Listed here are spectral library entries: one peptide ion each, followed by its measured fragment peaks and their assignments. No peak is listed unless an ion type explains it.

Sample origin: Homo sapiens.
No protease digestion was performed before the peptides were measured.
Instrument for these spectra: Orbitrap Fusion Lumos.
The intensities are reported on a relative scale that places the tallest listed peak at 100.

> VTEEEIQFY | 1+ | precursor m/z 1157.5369
120.080 13 imm. F
136.075 19 imm. Y
173.128 15 a2+
182.081 34 y1+
201.123 24 b2+
329.148 14 y2+
330.165 24 b3+
342.129 18 internal TEE-H2O
353.181 19 internal EIQ-H2O
354.164 19 internal EEI-H2O
360.139 59 internal TEE
370.123 47 internal EEE-H2O
371.192 23 internal EIQ
372.176 25 internal EEI
388.134 77 internal EEE
389.218 12 internal IQF
439.198 36 y3-H2O+
441.199 29 b4-H2O+
459.207 39 b4+
489.182 100 internal TEEE
560.255 14 a5+
570.239 44 b5-H2O+
588.250 65 b5+
683.323 13 b6-H2O+
701.334 13 b6+
Assignment confidence: 99%

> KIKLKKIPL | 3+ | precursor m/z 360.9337
132.102 14 y1+
224.175 4 b2-H2O+
225.159 9 b2-NH3+
229.154 100 y2+
242.186 26 b2+
257.196 6 internal KK
342.238 4 y3+
353.253 9 b3-NH3+
370.280 29 b3+
417.817 6 b7-H2O++
465.353 6 b4-H2O+
466.337 9 b4-NH3+
470.333 5 y4+
483.364 34 b4+
498.375 5 internal KLKK
583.463 6 a5+
593.448 18 b5-H2O+
594.438 11 b5-NH3+
598.426 10 y5+
611.459 37 b5+
711.512 16 y6+
722.527 30 b6-NH3+
824.641 13 a7+
835.615 85 b7-NH3+
839.608 48 y7+
852.638 30 b7+
932.659 81 b8-NH3+
949.688 10 b8+
952.688 64 y8+
Assignment confidence: 99%

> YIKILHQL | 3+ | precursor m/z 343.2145
132.102 5 y1+
136.076 100 imm. Y
223.155 2 internal LH-CO
242.149 10 y2-H2O+
242.186 6 internal IK
243.133 7 y2-NH3+
249.159 21 a2+
251.150 18 internal LH
260.160 4 y2+
266.124 9 internal HQ
277.154 2 b2+
355.270 4 internal IKI
364.234 14 internal ILH
379.208 6 y3-H2O+
380.191 6 y3-NH3+
388.222 3 b3-NH3+
397.219 19 y3+
490.337 2 a4+
492.292 6 y4-H2O+
492.329 14 internal KILH
493.277 11 y4-NH3+
510.303 8 y4+
518.334 3 b4+
606.361 17 y5-NH3+
623.387 13 y5+
734.456 24 y6-NH3+
740.480 5 a6+
751.483 23 y6+
768.476 5 b6+
847.539 3 y7-NH3+
864.562 2 y7+
Assignment confidence: 99%